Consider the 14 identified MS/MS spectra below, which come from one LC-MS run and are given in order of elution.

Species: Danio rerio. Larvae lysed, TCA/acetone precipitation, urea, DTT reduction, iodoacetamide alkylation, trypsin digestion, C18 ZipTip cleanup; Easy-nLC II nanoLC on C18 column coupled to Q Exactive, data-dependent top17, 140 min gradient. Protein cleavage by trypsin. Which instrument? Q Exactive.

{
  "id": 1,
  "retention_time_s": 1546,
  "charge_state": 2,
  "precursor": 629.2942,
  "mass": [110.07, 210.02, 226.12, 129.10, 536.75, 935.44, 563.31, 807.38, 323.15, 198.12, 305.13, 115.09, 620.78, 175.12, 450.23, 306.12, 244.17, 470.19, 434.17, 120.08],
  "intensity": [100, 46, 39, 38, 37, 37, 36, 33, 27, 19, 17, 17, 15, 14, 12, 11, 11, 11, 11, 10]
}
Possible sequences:
  ANHQEDLSTSR (near certain)
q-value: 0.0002
What each peak is:
- immonium H, 110.07
- y9(2+), 536.75
- y8, 935.44
- y5, 563.31
- y7, 807.38
- b3, 323.15
- b3-H2O, 305.13
- parent-NH3(2+), 620.78
- y1, 175.12
- y4, 450.23
- b3-NH3, 306.12
- b4-NH3, 434.17

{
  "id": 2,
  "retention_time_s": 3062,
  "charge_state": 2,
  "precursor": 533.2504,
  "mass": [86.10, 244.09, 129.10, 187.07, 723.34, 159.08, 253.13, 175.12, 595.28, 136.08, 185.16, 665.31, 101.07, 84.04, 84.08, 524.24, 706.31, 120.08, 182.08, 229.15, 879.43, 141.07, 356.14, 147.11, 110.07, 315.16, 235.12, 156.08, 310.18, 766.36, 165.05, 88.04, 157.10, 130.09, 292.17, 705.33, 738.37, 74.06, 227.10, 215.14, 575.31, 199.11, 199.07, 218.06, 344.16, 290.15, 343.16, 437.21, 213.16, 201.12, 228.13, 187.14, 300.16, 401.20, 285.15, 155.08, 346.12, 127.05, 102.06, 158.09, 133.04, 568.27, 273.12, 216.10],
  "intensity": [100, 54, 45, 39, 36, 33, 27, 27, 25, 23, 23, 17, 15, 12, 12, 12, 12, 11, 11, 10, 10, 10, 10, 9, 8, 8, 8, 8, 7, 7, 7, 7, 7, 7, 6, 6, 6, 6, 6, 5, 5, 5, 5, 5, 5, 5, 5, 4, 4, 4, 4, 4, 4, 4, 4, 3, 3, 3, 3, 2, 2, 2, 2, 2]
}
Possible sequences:
  DAGVQASFDR (near certain)
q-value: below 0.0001
What each peak is:
- b3, 244.09
- b2, 187.07
- y6, 723.34
- a2, 159.08
- y1, 175.12
- y5, 595.28
- immonium Q, 101.07
- immonium Q-NH3, 84.04
- y4, 524.24
- y6-NH3, 706.31
- immonium F, 120.08
- y8, 879.43
- a4, 315.16
- a1, 88.04
- y6-H2O, 705.33
- y2, 290.15
- b4, 343.16
- y3, 437.21
- int. AGV, 228.13
- int. GVQ, 285.15
- y1-NH3, 158.09
- y2-NH3, 273.12
- a3, 216.10

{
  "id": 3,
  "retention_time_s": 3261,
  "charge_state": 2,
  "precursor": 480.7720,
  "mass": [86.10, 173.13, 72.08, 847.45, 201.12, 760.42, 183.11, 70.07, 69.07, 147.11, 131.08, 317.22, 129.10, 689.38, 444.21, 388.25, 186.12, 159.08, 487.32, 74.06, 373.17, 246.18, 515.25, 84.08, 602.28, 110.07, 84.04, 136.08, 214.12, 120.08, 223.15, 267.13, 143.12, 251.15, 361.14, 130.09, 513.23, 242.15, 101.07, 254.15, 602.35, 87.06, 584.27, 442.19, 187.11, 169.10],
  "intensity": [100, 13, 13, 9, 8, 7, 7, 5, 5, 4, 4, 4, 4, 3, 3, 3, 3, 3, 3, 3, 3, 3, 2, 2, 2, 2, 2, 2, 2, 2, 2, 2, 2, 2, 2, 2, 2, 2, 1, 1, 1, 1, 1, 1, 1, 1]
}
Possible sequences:
  ISASDVAAVK (near certain)
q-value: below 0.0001
What each peak is:
- immonium L/I, 86.10
- a2, 173.13
- immonium V, 72.08
- y9, 847.45
- b2, 201.12
- y8, 760.42
- b2-H2O, 183.11
- y1, 147.11
- int. SA-CO, 131.08
- y3, 317.22
- y1-H2O, 129.10
- y7, 689.38
- y4, 388.25
- int. SA, 159.08
- y5, 487.32
- int. ASDV, 373.17
- y2, 246.18
- immonium K-NH3, 84.08
- int. SASD, 361.14
- y1-NH3, 130.09
- int. VAA, 242.15
- b3-H2O, 254.15
- y6, 602.35

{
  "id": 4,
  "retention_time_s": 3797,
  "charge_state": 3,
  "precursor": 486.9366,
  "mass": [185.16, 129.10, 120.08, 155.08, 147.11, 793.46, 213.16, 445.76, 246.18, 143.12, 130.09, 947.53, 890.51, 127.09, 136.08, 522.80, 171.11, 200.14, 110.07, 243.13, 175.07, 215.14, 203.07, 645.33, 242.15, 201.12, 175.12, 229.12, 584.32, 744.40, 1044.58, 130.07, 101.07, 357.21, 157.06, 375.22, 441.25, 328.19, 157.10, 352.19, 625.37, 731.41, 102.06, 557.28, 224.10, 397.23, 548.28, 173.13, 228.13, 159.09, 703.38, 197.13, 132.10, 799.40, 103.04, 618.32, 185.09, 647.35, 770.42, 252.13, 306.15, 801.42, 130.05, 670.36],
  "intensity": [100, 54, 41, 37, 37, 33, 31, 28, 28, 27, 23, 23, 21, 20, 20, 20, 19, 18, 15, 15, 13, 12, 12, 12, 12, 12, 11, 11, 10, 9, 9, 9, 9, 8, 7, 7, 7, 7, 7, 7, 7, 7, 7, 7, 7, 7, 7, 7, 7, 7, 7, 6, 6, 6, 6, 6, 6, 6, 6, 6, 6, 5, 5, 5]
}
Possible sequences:
  VLDSPGPPAHIEVK (near certain)
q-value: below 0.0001
What each peak is:
- a2, 185.16
- y1-H2O, 129.10
- int. PG, 155.08
- y1, 147.11
- y7, 793.46
- b2, 213.16
- y8(2+), 445.76
- y2, 246.18
- y1-NH3, 130.09
- y9, 947.53
- y8, 890.51
- int. PG-CO, 127.09
- y10(2+), 522.80
- immonium H, 110.07
- int. IE, 243.13
- int. DS-CO, 175.07
- int. IE-CO, 215.14
- int. DS, 203.07
- int. PPAHIE, 645.33
- int. LD-CO, 201.12
- int. LD, 229.12
- y10, 1044.58
- y3-H2O, 357.21
- y3, 375.22
- b3, 328.19
- int. SP-CO, 157.10
- y5, 625.37
- immonium E, 102.06
- y7(2+), 397.23
- int. PAHIE, 548.28
- int. SP, 185.09
- int. PAHIEV, 647.35
- int. PGP, 252.13
- int. PAH, 306.15

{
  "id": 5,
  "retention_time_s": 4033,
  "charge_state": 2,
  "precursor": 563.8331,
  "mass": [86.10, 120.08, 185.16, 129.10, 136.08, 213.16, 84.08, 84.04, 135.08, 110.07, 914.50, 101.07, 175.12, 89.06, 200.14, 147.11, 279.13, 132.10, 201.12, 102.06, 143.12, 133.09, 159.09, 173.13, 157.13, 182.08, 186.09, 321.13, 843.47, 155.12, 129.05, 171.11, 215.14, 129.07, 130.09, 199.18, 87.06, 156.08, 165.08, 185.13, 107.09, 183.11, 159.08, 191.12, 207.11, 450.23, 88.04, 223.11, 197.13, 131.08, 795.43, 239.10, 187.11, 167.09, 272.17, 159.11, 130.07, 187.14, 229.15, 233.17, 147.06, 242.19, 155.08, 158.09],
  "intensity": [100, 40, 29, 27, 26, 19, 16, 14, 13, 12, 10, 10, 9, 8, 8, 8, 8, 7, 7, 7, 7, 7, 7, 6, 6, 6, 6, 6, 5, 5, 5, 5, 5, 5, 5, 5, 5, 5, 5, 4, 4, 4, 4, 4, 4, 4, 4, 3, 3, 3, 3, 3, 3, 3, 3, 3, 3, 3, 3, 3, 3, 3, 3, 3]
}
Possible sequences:
  VLASGSVQLPR (very likely)
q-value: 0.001
What each peak is:
- immonium L/I, 86.10
- a2, 185.16
- b2, 213.16
- immonium Q-NH3, 84.04
- y9, 914.50
- immonium Q, 101.07
- y1, 175.12
- y8, 843.47
- y2, 272.17
- y1-NH3, 158.09

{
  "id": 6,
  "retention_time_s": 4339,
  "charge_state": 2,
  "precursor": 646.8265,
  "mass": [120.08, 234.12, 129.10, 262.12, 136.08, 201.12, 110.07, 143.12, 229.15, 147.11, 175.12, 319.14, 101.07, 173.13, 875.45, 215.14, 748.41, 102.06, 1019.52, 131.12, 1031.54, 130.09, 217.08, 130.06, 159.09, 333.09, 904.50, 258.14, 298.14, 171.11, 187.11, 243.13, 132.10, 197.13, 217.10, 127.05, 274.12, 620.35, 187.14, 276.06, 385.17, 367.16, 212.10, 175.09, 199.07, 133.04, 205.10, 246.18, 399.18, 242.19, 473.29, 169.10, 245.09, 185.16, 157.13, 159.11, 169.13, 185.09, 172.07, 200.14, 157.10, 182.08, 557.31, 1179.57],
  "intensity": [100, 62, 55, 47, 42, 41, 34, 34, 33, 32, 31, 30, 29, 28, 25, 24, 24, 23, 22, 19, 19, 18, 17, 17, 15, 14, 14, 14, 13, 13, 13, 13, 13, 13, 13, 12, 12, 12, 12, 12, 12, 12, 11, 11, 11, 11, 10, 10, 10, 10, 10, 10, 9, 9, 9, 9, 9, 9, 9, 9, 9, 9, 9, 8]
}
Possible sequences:
  NFGVGNESLEVK (very likely)
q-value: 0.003
What each peak is:
- immonium F, 120.08
- a2, 234.12
- y1-H2O, 129.10
- b2, 262.12
- y2-NH3, 229.15
- y1, 147.11
- b3, 319.14
- y8, 875.45
- immonium E, 102.06
- y10, 1031.54
- y1-NH3, 130.09
- y2, 246.18
- b2-NH3, 245.09

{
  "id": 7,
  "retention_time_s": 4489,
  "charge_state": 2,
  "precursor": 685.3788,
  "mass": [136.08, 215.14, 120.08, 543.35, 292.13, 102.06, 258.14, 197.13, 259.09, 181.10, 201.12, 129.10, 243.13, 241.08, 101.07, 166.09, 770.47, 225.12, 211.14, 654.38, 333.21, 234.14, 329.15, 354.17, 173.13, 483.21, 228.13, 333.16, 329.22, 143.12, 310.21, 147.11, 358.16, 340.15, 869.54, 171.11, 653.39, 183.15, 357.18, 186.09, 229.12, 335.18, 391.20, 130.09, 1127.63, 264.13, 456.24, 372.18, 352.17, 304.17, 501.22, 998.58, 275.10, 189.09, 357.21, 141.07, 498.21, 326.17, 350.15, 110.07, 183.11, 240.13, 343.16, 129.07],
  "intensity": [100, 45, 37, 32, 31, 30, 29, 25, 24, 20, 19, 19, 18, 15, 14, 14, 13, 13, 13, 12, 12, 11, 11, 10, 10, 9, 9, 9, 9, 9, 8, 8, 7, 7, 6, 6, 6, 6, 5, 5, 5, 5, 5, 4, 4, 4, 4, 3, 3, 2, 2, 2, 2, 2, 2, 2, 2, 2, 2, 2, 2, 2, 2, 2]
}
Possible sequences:
  ELEEVVQPIVSK (very likely)
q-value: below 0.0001
What each peak is:
- a2, 215.14
- y5, 543.35
- a1, 102.06
- y1-H2O, 129.10
- b2, 243.13
- immonium Q, 101.07
- y7, 770.47
- b2-H2O, 225.12
- y6-NH3, 654.38
- y3, 333.21
- y2, 234.14
- b3-H2O, 354.17
- b4-H2O, 483.21
- int. PIV, 310.21
- y1, 147.11
- int. EEV, 358.16
- int. EEV-H2O, 340.15
- y8, 869.54
- y6-H2O, 653.39
- y1-NH3, 130.09
- y10, 1127.63
- int. EVVQ, 456.24
- b3, 372.18
- b4, 501.22
- y9, 998.58

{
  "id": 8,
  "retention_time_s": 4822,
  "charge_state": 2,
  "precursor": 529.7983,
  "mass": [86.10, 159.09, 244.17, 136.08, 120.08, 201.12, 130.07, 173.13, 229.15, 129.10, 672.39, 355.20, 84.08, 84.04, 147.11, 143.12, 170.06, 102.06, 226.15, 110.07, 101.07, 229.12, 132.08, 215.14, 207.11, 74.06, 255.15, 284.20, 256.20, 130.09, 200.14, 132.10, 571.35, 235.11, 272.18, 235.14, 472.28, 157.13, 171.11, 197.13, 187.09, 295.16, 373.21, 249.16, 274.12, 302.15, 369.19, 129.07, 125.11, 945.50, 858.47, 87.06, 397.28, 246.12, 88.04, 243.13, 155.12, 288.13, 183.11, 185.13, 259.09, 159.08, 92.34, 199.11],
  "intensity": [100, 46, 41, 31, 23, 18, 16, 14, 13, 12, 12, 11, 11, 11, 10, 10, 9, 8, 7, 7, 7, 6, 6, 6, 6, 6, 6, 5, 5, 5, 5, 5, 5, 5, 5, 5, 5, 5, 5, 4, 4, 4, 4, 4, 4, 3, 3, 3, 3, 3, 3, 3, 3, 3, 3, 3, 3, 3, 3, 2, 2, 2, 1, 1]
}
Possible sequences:
  LSWTVVEPK (near certain)
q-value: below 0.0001
What each peak is:
- immonium L/I, 86.10
- immonium W, 159.09
- y2, 244.17
- b2, 201.12
- a2, 173.13
- y1-H2O, 129.10
- y6, 672.39
- y3-H2O, 355.20
- immonium K-NH3, 84.08
- immonium E-H2O, 84.04
- y1, 147.11
- immonium E, 102.06
- y2-H2O, 226.15
- int. VE, 229.12
- immonium T, 74.06
- y1-NH3, 130.09
- y5, 571.35
- y4, 472.28
- y3, 373.21
- int. SW, 274.12
- b3-H2O, 369.19
- y8, 945.50
- y7, 858.47
- int. SW-CO, 246.12
- int. WT, 288.13
- b2-H2O, 183.11

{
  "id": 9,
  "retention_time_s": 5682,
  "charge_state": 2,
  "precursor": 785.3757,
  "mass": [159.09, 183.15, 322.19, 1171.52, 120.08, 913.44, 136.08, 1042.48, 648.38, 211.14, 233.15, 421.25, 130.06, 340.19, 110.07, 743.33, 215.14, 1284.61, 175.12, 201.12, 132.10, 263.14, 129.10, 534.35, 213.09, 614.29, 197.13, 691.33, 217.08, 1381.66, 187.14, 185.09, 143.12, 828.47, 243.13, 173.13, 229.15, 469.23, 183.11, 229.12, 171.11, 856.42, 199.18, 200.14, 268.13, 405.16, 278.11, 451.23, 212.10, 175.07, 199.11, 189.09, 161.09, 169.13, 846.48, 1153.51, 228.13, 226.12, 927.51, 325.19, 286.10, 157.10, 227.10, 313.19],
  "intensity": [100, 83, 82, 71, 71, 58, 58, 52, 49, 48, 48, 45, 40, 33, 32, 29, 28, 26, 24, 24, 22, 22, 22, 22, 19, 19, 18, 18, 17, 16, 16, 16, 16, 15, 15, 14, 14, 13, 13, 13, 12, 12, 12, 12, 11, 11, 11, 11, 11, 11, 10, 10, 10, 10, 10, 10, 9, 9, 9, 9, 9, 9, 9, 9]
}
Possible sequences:
  TSPLEEGIEYEFR (near certain)
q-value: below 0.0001
What each peak is:
- y2, 322.19
- y9, 1171.52
- immonium F, 120.08
- y7, 913.44
- immonium Y, 136.08
- y8, 1042.48
- int. PLE, 340.19
- y5, 743.33
- y10, 1284.61
- y1, 175.12
- y4, 614.29
- y11(2+), 691.33
- y11, 1381.66
- int. PLEE, 469.23
- y6, 856.42
- b3-H2O, 268.13
- y3, 451.23
- b2, 189.09
- a2, 161.09
- y9-H2O, 1153.51

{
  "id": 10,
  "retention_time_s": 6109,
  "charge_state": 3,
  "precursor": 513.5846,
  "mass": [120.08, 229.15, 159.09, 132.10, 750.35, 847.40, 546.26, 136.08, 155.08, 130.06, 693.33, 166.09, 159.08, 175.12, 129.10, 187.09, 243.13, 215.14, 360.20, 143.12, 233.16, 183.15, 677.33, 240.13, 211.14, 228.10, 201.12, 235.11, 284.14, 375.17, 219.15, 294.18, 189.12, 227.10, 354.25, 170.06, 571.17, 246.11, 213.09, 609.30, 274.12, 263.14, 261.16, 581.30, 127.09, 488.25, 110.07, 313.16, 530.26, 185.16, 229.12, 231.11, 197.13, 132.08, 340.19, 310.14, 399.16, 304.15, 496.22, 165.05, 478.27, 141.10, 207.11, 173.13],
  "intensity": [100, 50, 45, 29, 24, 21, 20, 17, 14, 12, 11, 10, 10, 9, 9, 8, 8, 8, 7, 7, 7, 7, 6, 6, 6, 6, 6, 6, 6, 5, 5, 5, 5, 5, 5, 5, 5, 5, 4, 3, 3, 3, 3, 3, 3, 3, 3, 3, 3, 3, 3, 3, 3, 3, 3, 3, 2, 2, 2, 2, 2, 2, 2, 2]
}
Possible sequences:
  TGSFLWPGFGENAR (near certain)
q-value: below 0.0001
What each peak is:
- immonium F, 120.08
- immonium W, 159.09
- y7, 750.35
- y8, 847.40
- y5, 546.26
- int. PG, 155.08
- y6, 693.33
- b2, 159.08
- y1, 175.12
- y3, 360.20
- int. FL-CO, 233.16
- b3-H2O, 228.10
- int. SF, 235.11
- int. WP, 284.14
- b4-H2O, 375.17
- b3, 246.11
- int. FL, 261.16
- int. PG-CO, 127.09
- b5-H2O, 488.25
- int. SF-CO, 207.11

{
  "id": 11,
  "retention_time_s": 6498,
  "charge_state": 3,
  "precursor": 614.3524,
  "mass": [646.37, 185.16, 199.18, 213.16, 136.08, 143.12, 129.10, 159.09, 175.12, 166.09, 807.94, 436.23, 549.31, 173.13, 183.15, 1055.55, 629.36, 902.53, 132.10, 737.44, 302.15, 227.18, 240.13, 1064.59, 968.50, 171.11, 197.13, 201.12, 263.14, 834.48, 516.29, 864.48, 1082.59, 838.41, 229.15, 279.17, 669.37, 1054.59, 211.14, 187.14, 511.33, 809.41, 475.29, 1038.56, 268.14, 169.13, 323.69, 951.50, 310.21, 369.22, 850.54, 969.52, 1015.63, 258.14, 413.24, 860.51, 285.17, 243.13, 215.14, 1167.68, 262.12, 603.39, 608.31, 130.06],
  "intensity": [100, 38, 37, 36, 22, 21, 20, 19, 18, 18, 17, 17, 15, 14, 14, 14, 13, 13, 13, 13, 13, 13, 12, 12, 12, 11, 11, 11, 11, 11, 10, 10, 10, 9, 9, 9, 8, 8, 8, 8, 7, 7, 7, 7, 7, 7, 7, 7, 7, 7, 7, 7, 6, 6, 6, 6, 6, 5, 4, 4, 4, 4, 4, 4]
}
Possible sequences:
  ILQRPPEFTLPLFNR (near certain)
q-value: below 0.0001
What each peak is:
- y5, 646.37
- a2, 199.18
- y1, 175.12
- y13(2+), 807.94
- y3, 436.23
- y4, 549.31
- b2, 227.18
- b9-H2O, 1064.59
- b7, 834.48
- y14(2+), 864.48
- b9, 1082.59
- b4, 511.33
- y5(2+), 323.69

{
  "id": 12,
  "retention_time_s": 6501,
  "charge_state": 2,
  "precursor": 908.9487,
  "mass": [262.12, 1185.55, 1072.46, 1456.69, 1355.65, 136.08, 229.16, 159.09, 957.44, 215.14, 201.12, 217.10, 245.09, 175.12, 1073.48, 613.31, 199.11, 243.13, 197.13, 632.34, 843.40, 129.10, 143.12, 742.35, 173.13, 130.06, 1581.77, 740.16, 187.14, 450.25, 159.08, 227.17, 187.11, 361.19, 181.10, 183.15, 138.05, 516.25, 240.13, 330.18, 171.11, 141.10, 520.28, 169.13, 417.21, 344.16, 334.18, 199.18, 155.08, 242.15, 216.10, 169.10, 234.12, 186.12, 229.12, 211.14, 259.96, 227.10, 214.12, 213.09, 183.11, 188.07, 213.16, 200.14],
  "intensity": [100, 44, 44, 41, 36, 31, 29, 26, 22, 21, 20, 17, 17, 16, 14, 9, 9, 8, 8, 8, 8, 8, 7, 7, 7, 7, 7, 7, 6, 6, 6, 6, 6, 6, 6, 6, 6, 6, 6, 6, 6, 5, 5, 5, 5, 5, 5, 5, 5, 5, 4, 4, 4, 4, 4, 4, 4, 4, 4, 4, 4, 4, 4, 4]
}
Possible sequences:
  FNVTGLIDNTEYQFR (near certain)
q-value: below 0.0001
What each peak is:
- b2, 262.12
- y9, 1185.55
- y8, 1072.46
- y12, 1456.69
- y11, 1355.65
- immonium Y, 136.08
- y7, 957.44
- int. VT, 201.12
- b2-NH3, 245.09
- y1, 175.12
- y4, 613.31
- b6, 632.34
- y6, 843.40
- int. GL-CO, 143.12
- y5, 742.35
- int. VT-CO, 173.13
- y3, 450.25
- int. TG, 159.08
- int. LI, 227.17
- b3, 361.19
- int. GL, 171.11
- b3-NH3, 344.16
- int. LI-CO, 199.18
- int. NT, 216.10
- a2, 234.12
- int. NV-CO, 186.12
- int. ID, 229.12
- int. NV, 214.12
- int. VT-H2O, 183.11

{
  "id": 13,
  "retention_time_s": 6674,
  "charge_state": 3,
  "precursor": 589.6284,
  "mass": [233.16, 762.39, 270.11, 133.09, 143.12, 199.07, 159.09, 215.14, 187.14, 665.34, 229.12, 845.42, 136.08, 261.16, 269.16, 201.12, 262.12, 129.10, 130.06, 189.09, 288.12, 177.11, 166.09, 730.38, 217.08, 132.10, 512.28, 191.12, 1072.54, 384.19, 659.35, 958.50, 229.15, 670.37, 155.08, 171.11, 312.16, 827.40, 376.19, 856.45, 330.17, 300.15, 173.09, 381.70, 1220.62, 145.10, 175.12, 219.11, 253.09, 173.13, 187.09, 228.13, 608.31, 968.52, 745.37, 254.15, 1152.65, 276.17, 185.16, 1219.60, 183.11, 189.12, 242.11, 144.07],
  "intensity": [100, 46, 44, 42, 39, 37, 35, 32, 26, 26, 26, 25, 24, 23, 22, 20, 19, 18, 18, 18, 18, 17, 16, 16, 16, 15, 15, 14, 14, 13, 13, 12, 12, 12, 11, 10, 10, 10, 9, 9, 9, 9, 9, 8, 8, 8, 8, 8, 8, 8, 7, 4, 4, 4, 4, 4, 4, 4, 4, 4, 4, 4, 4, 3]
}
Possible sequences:
  FLDTAFNLDAFKDHI (near certain)
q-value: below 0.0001
What each peak is:
- a2, 233.16
- int. DTA-H2O, 270.11
- y7, 845.42
- b2, 261.16
- y2, 269.16
- int. DTA, 288.12
- y6, 730.38
- y1, 132.10
- y4, 512.28
- y9, 1072.54
- y3, 384.19
- y5, 659.35
- y8, 958.50
- int. LDT-H2O, 312.16
- y7-H2O, 827.40
- b3, 376.19
- int. LDT, 330.17
- int. LDA, 300.15
- y10, 1219.60
Looks chimeric with: KLDLEAWFPGSQAFR [z=3] - y1 175.12, y5 608.31, y6 665.34, b6 670.37, y7 762.39

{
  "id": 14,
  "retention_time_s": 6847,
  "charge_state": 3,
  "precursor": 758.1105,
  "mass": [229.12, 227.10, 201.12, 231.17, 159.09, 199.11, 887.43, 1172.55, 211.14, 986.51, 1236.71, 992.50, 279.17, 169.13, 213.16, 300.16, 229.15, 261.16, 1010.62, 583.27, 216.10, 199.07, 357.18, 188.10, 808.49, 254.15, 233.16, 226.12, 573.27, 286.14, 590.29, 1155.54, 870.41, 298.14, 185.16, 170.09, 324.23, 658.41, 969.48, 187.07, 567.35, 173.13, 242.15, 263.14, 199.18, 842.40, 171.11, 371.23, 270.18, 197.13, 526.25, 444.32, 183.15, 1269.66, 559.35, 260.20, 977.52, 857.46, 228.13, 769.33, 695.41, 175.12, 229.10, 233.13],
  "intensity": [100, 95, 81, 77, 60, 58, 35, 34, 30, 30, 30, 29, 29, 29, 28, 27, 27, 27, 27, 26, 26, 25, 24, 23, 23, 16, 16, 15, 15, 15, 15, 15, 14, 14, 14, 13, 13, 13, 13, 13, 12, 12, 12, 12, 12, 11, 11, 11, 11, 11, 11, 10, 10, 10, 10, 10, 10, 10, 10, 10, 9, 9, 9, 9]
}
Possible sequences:
  VEIQDKPLLPEGPVVVDALLK (very likely)
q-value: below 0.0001
What each peak is:
- b2, 229.12
- a2, 201.12
- y12, 1236.71
- y10, 1010.62
- y6, 658.41
- y4, 444.32
- y5, 559.35
- y2, 260.20